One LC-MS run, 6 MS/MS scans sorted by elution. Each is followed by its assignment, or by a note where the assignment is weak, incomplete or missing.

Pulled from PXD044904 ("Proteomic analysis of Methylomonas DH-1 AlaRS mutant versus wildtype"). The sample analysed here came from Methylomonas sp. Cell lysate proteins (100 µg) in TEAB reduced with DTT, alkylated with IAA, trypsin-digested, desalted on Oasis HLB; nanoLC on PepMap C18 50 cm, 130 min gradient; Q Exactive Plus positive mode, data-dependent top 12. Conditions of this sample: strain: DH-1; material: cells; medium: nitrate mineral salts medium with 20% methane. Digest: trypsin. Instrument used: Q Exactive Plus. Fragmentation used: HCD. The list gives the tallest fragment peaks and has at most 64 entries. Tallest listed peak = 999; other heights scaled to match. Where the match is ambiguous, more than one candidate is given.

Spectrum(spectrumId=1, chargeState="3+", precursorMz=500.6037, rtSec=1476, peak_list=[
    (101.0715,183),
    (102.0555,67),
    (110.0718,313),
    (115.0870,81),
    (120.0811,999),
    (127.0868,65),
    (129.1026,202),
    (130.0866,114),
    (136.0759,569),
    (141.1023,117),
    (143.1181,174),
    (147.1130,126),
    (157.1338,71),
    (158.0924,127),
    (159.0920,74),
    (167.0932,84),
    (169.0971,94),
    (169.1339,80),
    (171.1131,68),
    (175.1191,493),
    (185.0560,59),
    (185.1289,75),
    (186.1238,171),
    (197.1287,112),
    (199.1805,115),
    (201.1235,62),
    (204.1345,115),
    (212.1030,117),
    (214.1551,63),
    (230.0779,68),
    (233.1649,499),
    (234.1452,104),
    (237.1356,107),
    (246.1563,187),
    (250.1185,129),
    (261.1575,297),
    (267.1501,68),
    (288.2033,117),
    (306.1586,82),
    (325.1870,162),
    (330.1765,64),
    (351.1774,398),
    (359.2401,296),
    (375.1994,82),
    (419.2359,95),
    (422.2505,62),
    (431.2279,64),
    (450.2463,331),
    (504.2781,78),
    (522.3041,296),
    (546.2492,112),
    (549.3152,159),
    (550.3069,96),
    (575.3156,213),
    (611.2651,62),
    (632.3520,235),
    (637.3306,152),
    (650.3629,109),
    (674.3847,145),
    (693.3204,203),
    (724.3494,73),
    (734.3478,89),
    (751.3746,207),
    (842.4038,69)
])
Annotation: 175.1191 (y1 +R), 246.1563 (y2 +A), 359.2401 (y3 +L), 522.3041 (y4 +Y), 637.3306 (y5 +D), 751.3746 (y6 +N), 575.3156 (y10(2+)), 351.1774 (b3 +[Carbamidomethyl]-GVH), 450.2463 (b4 +V), 549.3152 (b5 +V), 650.3629 (b6 +T), 158.0924 (y1-NH3), 734.3478 (y6-NH3), 632.3520 (b6-H2O), 186.1238 (a2), 422.2505 (a4), 157.1338 (internal-LA-CO), 185.1289 (internal-LA), 201.1235 (internal-VT), 230.0779 (internal-ND), 237.1356 (internal-VH), 110.0718 (imm H), 136.0759 (imm Y)
Ranking:
#1 [Carbamidomethyl]-GVHVVTVNDYLAR: 70%
#2 GVH[Carbamidomethyl]VVTVNDYLAR: 5%

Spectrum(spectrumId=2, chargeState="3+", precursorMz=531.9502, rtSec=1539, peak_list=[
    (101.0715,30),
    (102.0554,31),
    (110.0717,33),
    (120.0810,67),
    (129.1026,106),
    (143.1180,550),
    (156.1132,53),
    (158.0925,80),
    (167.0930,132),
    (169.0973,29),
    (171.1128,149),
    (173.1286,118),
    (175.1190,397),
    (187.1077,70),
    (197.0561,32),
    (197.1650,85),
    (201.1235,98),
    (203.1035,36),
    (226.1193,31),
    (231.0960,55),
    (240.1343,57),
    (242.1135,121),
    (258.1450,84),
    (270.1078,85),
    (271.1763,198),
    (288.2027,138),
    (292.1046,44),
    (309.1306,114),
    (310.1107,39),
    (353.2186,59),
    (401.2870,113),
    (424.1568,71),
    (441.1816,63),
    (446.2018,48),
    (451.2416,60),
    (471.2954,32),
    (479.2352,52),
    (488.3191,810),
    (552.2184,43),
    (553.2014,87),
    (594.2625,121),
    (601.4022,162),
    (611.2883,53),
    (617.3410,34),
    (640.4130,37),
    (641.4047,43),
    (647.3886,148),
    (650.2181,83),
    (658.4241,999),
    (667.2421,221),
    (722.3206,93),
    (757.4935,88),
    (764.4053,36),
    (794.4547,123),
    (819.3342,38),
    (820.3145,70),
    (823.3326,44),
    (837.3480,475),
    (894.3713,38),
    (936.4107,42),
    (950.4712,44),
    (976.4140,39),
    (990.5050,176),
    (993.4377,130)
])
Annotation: 175.1190 (y1 +R), 288.2027 (y2 +L), 401.2870 (y3 +I), 488.3191 (y4 +S), 601.4022 (y5 +I), 658.4241 (y6 +G), 757.4935 (y7 +V), 479.2352 (b4), 594.2625 (b5 +D), 722.3206 (b6 +Q), 837.3480 (b7 +D), 936.4107 (b8 +V), 993.4377 (b9 +G), 158.0925 (y1-NH3), 271.1763 (y2-NH3), 471.2954 (y4-NH3), 640.4130 (y6-H2O), 819.3342 (b7-H2O), 820.3145 (b7-NH3), 976.4140 (b9-NH3), 451.2416 (a4), 143.1180 (internal-GI-CO), 171.1128 (internal-GI), 173.1286 (internal-IS-CO), 201.1235 (internal-IS), 240.1343 (internal-GIS-H2O), 258.1450 (internal-GIS), 101.0715 (imm Q), 110.0717 (imm H)
Ranking:
#1 [Carbamidomethyl]-GINHDQDVGISILR: 45%
#2 GINH[Carbamidomethyl]DQDVGISILR: 30%

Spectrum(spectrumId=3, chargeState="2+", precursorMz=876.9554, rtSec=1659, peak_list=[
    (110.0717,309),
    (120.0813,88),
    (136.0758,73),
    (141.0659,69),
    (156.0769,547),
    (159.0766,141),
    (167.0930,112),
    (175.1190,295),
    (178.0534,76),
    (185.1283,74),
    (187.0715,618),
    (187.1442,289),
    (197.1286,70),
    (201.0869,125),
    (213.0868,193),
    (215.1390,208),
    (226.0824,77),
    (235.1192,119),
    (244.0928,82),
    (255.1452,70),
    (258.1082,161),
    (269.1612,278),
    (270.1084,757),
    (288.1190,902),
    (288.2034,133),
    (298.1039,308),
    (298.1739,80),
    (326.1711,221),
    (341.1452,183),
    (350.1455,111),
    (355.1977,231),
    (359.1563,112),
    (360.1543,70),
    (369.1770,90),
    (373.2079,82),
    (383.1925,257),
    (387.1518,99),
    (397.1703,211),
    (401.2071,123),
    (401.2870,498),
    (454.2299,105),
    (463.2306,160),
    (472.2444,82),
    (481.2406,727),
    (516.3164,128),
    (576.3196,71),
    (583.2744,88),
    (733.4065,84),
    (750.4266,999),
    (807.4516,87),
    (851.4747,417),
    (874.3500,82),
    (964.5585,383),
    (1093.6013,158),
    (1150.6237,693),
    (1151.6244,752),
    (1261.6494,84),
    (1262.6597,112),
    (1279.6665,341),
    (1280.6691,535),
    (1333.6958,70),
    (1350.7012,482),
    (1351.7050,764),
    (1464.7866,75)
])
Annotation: 175.1190 (y1 +R), 288.2034 (y2 +L), 401.2870 (y3 +I), 516.3164 (y4 +D), 750.4266 (y6 +PH), 851.4747 (y7 +T), 964.5585 (y8 +L), 1093.6013 (y9 +E), 1150.6237 (y10 +G), 1279.6665 (y11 +E), 1350.7012 (y12 +A), 187.0715 (b2 +GE), 288.1190 (b3 +T), 401.2071 (b4 +I), 472.2444 (b5 +A), 733.4065 (y6-NH3), 1261.6494 (y11-H2O), 270.1084 (b3-H2O), 383.1925 (b4-H2O), 454.2299 (b5-H2O), 583.2744 (b6-H2O), 159.0766 (a2), 373.2079 (a4), 185.1283 (internal-IA), 187.1442 (internal-TI-CO), 197.1286 (internal-TI-H2O), 201.0869 (internal-AE), 215.1390 (internal-TI), 235.1192 (internal-PH), 258.1082 (internal-AEG), 350.1455 (internal-PHD), 387.1518 (internal-AEGE), 463.2306 (internal-PHDI), 110.0717 (imm H), 1151.6244 (y10 isotope), 1262.6597 (y11-H2O isotope), 1280.6691 (y11 isotope), 1351.7050 (y12 isotope)
Ranking:
#1 GETIAEGELTPHDILR with an M+2 precursor: 99%
Modifications: none
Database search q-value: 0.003

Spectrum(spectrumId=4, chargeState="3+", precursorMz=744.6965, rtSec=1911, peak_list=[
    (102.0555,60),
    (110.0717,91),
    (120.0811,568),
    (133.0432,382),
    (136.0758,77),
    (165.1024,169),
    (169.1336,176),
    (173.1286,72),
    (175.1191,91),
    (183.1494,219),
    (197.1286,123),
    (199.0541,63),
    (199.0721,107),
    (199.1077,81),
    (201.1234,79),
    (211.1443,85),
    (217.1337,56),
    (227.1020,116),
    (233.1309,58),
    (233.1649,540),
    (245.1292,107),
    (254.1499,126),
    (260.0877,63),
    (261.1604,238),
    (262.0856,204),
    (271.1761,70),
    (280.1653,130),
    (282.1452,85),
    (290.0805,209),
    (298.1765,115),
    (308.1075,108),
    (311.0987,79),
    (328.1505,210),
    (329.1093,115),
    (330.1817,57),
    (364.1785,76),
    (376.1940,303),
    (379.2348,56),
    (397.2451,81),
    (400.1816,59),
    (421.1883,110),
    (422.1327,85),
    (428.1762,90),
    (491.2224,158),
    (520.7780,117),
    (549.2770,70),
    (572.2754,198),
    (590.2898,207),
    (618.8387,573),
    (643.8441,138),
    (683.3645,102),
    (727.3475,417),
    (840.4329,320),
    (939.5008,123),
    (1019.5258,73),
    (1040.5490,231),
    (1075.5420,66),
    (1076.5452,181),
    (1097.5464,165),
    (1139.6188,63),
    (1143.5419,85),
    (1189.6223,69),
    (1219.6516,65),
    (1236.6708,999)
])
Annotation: 175.1191 (y1 +R), 376.1940 (y3 +SN), 491.2224 (y4 +D), 590.2898 (y5 +V), 727.3475 (y6 +H), 364.1785 (y6(2+)), 840.4329 (y7 +L), 939.5008 (y8 +V), 1040.5490 (y9 +T), 520.7780 (y9(2+)), 1139.6188 (y10 +V), 1236.6708 (y11 +P), 618.8387 (y11(2+)), 261.1604 (b2 +IF), 421.1883 (b3 +C[Carbamidomethyl]), 572.2754 (y5-H2O), 1219.6516 (y11-NH3), 233.1649 (a2), 169.1336 (internal-VP-CO), 173.1286 (internal-VT-CO), 197.1286 (internal-VP), 201.1234 (internal-VT), 260.0877 (internal-DGS), 262.0856 (internal-C[Carbamidomethyl]E-CO), 280.1653 (internal-PVT-H2O), 290.0805 (internal-C[Carbamidomethyl]E), 298.1765 (internal-PVT), 308.1075 (internal-FC[Carbamidomethyl]), 397.2451 (internal-VPVT), 102.0555 (imm E), 110.0717 (imm H), 120.0811 (imm F), 133.0432 (imm C(cam))
Ranking:
#1 IFC[Carbamidomethyl]EDGSSVPVTVLHVDSNR with an M+1 precursor: 99%
Modifications: carbamidomethylation on C3
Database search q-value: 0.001

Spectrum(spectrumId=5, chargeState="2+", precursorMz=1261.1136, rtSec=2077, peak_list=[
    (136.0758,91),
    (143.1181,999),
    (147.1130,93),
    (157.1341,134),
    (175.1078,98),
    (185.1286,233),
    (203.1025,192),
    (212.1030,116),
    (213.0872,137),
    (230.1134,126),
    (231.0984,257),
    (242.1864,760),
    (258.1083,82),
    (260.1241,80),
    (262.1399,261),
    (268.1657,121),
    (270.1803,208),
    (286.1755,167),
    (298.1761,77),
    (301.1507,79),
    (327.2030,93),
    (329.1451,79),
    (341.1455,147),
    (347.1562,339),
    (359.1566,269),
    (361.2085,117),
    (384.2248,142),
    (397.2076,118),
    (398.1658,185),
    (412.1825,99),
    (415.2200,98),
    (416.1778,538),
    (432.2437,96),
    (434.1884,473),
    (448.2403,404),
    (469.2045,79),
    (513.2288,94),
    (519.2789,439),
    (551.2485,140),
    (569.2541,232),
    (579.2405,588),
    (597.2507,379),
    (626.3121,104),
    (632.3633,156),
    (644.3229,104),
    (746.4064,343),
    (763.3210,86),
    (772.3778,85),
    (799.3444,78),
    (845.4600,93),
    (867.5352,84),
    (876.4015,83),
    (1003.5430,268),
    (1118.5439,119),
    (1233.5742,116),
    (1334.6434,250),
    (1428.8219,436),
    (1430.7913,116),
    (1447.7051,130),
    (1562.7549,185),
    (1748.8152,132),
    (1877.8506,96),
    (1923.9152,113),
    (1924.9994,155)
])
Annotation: 147.1130 (y1 +K), 262.1399 (y2 +D), 361.2085 (y3 +V), 448.2403 (y4 +S), 519.2789 (y5 +A), 632.3633 (y6 +I), 746.4064 (y7 +N), 845.4600 (y8 +V), 1003.5430 (y10 +GT), 1334.6434 (y13 +TDD), 1562.7549 (y15 +DL), 185.1286 (b2 +AI), 286.1755 (b3 +T), 415.2200 (b4 +E), 644.3229 (b6 +QT), 772.3778 (b8 +GA), 268.1657 (b3-H2O), 397.2076 (b4-H2O), 626.3121 (b6-H2O), 157.1341 (a2), 212.1030 (internal-TGA-H2O), 230.1134 (internal-TGA), 327.2030 (internal-VNI), 341.1455 (internal-TEQ-H2O), 359.1566 (internal-TEQ), 416.1778 (internal-EQTG)
Ranking:
#1 AITEQTGASVDLTDDGTVNIASVDK with an M+1 precursor: 90%
Modifications: none
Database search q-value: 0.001

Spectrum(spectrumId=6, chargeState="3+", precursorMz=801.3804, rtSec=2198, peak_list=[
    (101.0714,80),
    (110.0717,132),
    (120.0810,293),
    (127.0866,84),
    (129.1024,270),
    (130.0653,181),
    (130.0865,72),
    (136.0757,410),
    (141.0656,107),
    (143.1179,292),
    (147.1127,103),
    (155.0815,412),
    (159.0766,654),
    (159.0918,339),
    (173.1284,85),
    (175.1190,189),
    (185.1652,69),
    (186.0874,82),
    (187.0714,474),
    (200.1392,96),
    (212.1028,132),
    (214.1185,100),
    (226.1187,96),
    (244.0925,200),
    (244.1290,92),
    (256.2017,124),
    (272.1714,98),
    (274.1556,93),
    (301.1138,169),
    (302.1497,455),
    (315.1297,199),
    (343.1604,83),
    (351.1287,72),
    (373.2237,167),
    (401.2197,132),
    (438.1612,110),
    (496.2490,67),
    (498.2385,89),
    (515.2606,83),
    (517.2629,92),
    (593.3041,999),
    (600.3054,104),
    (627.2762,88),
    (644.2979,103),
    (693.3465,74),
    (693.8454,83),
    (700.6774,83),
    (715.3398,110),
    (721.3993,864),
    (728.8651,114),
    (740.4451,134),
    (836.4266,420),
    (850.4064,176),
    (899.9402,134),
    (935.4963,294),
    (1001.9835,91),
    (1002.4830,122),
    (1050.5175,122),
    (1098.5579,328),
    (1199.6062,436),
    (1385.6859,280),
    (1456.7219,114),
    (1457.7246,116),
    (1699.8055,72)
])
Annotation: 175.1190 (y1 +R), 496.2490 (y4 +GTY), 593.3041 (y5 +P), 721.3993 (y6 +K), 836.4266 (y7 +D), 935.4963 (y8 +V), 1098.5579 (y9 +Y), 1199.6062 (y10 +T), 600.3054 (y10(2+)), 1385.6859 (y11 +W), 693.3465 (y11(2+)), 1456.7219 (y12 +A), 728.8651 (y12(2+)), 1699.8055 (y14 +NE), 850.4064 (y14(2+)), 899.9402 (y15(2+) +V), 1001.9835 (y17(2+) +GF), 1050.5175 (y18(2+) +P), 700.6774 (y18(3+)), 187.0714 (b2 +DA), 301.1138 (b3 +N), 438.1612 (b5-NH3), 159.0766 (a2), 127.0866 (internal-PG-CO), 155.0815 (internal-PG), 186.0874 (internal-AN), 212.1028 (internal-NP), 214.1185 (internal-VN), 244.0925 (internal-NE), 244.1290 (internal-DK), 302.1497 (internal-PGF), 315.1297 (internal-NEA), 343.1604 (internal-VNE), 401.2197 (internal-PGFV), 515.2606 (internal-PGFVN), 120.0810 (imm F), 136.0757 (imm Y), 159.0918 (imm W), 693.8454 (y11(2+) isotope), 1002.4830 (y17(2+) isotope), 1457.7246 (y12 isotope)
Ranking:
#1 DANPGFVNEAWTYVDKPGTYR with an M+2 precursor: 99%
Modifications: none
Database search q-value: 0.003